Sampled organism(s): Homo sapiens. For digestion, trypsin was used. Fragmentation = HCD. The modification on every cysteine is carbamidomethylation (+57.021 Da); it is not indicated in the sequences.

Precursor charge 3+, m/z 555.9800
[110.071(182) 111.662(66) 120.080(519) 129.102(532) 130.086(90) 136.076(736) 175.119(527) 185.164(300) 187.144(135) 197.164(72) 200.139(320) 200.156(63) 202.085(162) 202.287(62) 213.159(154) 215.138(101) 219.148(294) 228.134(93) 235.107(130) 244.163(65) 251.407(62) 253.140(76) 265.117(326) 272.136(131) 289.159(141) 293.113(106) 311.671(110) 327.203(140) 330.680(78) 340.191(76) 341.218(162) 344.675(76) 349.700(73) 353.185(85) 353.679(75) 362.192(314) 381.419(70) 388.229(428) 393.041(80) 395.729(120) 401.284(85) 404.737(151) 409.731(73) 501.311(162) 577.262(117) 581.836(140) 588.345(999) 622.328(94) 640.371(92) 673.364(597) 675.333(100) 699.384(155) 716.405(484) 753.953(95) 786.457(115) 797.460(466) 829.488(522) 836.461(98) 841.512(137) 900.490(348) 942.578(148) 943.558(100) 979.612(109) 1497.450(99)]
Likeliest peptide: KIDQHTLLQSIVNR with an M+1 precursor (prob. 0.90)
Modified residues: none; Chemical formula: C72H125N23O22; Backbone bonds with an ion: 9 of 13; Observed mass: 1664.918 Da (M+1 peak)
Identified fragments: 110.07 is imm(H); 175.12 is y1; 272.14 is y2-NH3; 289.16 is y2; 311.67 is b5(2+); 327.20 is internal IVN; 349.70 is y6-H2O(2+); 353.19 is b6-H2O(2+); 353.68 is b6-NH3(2+); 362.19 is b6(2+); 388.23 is y3; 409.73 is b7-H2O(2+); 501.31 is y4; 581.84 is y10-H2O(2+); 588.35 is y5; 622.33 is b5; 699.38 is y6-NH3; 716.41 is y6; 829.49 is y7; 836.46 is b7; 942.58 is y8